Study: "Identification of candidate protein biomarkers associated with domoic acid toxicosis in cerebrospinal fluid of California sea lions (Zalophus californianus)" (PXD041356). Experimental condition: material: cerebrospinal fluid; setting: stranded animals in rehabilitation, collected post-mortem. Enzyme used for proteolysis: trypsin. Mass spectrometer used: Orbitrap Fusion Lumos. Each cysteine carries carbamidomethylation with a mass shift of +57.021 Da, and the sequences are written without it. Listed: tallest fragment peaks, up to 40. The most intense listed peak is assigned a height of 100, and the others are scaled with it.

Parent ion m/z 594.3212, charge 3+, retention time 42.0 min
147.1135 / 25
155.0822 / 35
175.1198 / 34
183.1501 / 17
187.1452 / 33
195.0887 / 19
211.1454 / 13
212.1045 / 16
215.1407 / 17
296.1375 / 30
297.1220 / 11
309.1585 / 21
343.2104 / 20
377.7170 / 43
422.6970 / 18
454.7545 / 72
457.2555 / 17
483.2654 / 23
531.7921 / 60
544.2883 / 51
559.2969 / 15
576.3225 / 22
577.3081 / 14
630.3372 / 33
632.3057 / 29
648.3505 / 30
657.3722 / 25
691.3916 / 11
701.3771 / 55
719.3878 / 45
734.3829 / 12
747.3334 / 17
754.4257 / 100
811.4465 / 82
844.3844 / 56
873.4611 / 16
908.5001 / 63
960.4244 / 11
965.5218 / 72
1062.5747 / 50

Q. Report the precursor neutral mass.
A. It is 1779.942 Da, since (m/z − 1.00728) × 3 gives that value.

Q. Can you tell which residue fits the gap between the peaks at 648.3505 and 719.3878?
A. It works out to 71.0373, which fits alanine (A) (residue mass 71.0371).

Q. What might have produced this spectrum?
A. {"GHTPLAAAPGPGPLSNPAR": 0.99}

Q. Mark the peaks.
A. internal-PG at 155.0822; y1 at 175.1198; internal-PL-CO at 183.1501; b2 at 195.0887; internal-PL at 211.1454; internal-NP at 212.1045; b3 at 296.1375; internal-PGPG at 309.1585; y3 at 343.2104; y7++ at 377.7170; y9++ at 454.7545; y4 at 457.2555; y10++ at 483.2654; y11++ at 531.7921; y5 at 544.2883; b6-H2O at 559.2969; b6 at 577.3081; b7-H2O at 630.3372; b7 at 648.3505; y6 at 657.3722; a8 at 691.3916; b8-H2O at 701.3771; b8 at 719.3878; y7 at 754.4257; y8 at 811.4465; b10 at 873.4611; y9 at 908.5001; y10 at 965.5218; y11 at 1062.5747